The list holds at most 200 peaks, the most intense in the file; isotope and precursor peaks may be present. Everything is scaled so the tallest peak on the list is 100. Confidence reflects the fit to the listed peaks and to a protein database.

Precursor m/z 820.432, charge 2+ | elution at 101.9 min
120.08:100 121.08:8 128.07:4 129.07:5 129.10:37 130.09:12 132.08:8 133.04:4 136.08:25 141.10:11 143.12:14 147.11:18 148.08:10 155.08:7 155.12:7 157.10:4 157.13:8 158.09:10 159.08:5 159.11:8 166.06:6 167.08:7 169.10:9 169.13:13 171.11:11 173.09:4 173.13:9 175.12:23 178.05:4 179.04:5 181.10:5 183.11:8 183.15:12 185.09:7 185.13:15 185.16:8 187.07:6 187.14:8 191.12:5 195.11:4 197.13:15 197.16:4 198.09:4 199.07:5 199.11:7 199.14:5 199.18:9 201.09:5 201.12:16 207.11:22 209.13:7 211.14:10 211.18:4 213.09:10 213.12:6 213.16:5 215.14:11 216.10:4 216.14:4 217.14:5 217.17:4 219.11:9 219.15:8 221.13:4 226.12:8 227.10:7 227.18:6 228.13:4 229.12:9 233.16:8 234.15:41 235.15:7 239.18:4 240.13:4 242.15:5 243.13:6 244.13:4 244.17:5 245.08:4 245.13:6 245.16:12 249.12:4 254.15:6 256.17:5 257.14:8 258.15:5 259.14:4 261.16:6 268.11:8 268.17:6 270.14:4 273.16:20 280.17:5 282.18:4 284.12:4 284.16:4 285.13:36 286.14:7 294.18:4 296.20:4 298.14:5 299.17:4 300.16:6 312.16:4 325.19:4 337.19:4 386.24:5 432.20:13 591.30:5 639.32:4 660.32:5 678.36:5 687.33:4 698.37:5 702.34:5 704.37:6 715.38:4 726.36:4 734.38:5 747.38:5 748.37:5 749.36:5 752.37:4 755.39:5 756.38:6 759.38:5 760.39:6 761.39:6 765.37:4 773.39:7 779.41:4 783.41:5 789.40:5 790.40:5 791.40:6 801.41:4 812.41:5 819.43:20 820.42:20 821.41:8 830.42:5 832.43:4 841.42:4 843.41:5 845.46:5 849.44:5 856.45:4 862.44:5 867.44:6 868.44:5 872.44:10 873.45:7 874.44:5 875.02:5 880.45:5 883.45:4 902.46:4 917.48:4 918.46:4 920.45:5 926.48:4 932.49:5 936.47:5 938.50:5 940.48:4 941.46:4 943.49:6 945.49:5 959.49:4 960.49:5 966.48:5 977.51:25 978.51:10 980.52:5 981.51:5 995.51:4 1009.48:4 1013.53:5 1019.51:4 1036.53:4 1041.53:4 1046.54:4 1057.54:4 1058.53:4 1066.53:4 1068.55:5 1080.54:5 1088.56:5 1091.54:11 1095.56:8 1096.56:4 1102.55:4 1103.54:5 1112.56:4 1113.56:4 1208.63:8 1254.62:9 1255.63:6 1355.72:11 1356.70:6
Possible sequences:
1. FHFIDIYLDELSK (0.90)
Mods: none | Formula: C79H114N16O22 | Calculated mass: 1638.8294 Da | Explained intensity: 29% | Backbone bonds with an ion: 9 of 12 | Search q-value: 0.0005 | Protein match: Ribosomal RNA processing protein 1 homolog B (RRP1B, Q14684) | Species: Homo sapiens
Identified fragments: 120.08 (imm F) | 121.08 (imm F+i) | 129.10 (y(1)-H2O) | 130.09 (y(1)-NH3) | 136.08 (imm Y) | 147.11 (y(1)) | 216.14 (y(2)-H2O) | 234.15 (y(2)) | 235.15 (y(2)+i) | 257.14 (a(2)) | 285.13 (b(2)) | 286.14 (b(2)+i) | 432.20 (b(3)) | 591.30 (y(5)) | 660.32 (b(5)) | 678.36 (y(11)²⁺) | 687.33 (y(6)-NH3) | 704.37 (y(6)) | 747.38 (b(12)²⁺) | 755.39 (b(6)-H2O) | 773.39 (b(6)) | 820.42 (parent²⁺) | 849.44 (y(7)-H2O) | 867.44 (y(7)) | 868.44 (y(7)+i) | 918.46 (b(7)-H2O) | 936.47 (b(7)) | 980.52 (y(8)) | 981.51 (y(8)+i) | 1095.56 (y(9)) | 1096.56 (y(9)+i) | 1208.63 (y(10)) | 1355.72 (y(11))

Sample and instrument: The sample analysed here came from Homo sapiens. Recorded for this sample: strain: HEK293T; material: cells; genotype: empty vector; medium: DMEM with 10% fetal bovine serum; time: 48 h after transfection. Proteolysis: trypsin. The fragmentation method was HCD, and the measurements were made on Q Exactive.